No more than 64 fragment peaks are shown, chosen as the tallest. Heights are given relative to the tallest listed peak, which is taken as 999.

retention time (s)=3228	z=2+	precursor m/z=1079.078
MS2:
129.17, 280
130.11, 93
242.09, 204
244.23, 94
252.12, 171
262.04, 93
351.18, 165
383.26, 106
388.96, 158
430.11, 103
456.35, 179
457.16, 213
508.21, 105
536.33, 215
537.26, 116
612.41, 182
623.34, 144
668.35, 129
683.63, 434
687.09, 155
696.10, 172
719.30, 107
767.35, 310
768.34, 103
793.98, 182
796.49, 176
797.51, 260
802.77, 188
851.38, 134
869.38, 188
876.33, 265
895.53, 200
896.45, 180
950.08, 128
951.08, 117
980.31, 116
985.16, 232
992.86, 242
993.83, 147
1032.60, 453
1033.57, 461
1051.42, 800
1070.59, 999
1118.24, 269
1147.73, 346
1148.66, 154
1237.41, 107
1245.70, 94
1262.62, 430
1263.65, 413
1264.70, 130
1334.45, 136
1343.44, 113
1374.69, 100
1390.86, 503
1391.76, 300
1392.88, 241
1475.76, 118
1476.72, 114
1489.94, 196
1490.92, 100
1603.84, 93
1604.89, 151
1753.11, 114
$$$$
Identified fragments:
456.35,y4
612.41,y5
683.63,y6
796.49,y7
1032.60,y9
1147.73,y10
1390.86,y12
696.10,y12(2+)
1489.94,y13
1603.84,y14
802.77,y14(2+)
876.33,y15(2+)
668.35,b6
767.35,b7
129.17,y1-H2O
242.09,b3-H2O
536.33,b5-H2O
895.53,b8 or y8
1245.70,y11-NH3 or b11-NH3
1262.62,b11 or y11
768.34,b7 iso1
1148.66,y10 iso1
1391.76,y12 iso1
1490.92,y13 iso1
Plausible peptides:
1) ATSFFNVQDDHVIARPLVK, confident, 99%
Molecular formula: C98H153N27O28 | Calculated monoisotopic mass: 2156.1378 Da | Stretches of unproven order: A1-F4, Q8-D9, H11-V12, P16-K19

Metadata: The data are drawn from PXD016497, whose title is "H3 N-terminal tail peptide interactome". Biological source: Xenopus laevis. Conditions of this sample: material: egg extract; extract: biotinylated H3.3 N-terminal tail peptide pull-down, streptavidin beads. The digestion used trypsin. Fragmentation by HCD; spectra measured on Orbitrap Fusion. Fragments were measured at unit resolution, so match them within 0.5 m/z.